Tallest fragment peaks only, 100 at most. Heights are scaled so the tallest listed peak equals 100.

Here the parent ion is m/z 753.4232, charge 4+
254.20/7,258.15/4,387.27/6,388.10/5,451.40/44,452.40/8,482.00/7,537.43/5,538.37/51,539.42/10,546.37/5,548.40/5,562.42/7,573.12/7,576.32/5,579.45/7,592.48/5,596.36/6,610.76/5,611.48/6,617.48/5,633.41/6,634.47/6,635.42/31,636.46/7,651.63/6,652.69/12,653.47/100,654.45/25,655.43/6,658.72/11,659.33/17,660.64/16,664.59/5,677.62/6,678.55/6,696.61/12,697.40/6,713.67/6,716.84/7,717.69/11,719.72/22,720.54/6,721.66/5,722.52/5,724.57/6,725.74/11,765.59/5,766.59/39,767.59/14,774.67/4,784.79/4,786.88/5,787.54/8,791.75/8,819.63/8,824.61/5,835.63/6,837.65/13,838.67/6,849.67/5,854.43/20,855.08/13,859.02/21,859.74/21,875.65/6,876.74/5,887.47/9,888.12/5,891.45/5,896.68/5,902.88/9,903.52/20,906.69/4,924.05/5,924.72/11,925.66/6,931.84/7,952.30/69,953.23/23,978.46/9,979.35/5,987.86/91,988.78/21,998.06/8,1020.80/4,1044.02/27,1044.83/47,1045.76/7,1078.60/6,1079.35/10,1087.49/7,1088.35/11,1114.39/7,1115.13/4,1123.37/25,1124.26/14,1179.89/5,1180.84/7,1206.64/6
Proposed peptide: [+304.2054]-IM[+15.9949]VANIEEVLQRGEALSALDSK[+304.2054] 0.99
PTMs: an iTRAQ 8-plex tag on the N-terminus, oxidation on M2 and an iTRAQ 8-plex tag on K22; Formula: C116[13C]14H224N34[15N]2O42S; Error: +0.2 ppm; Bonds covered: 11 of 21; From protein: Vesicle-trafficking protein SEC22b (Sec22b, Q4KM74); Position in protein: 148-169
Labelled peaks: 451.40 -> y1; 538.37 -> y2; 653.47 -> y3; 766.59 -> y4; 837.65 -> y5; 924.72 -> y6; 664.59 -> b3; 849.67 -> b5; 859.02 -> b12++; 952.30 -> b14++; 987.86 -> b15++; 1044.02 -> b16++; 1123.37 -> b18++; 1179.89 -> b19++; 819.63 -> y5-H2O; 537.43 -> a2; 452.40 -> y1 iso1; 539.42 -> y2 iso1; 654.45 -> y3 iso1; 767.59 -> y4 iso1; 838.67 -> y5 iso1; 925.66 -> y6 iso1

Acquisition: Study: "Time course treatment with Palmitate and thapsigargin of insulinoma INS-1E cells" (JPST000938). Sampled organism(s): Rattus rattus. Experimental condition: material: INS-1E insulinoma cells; strain: INS-1E. The proteins underwent trypsin digestion. How were the spectra acquired? On LTQ Orbitrap Velos, using CID. The fragment scans are low resolution (about ±0.5 m/z).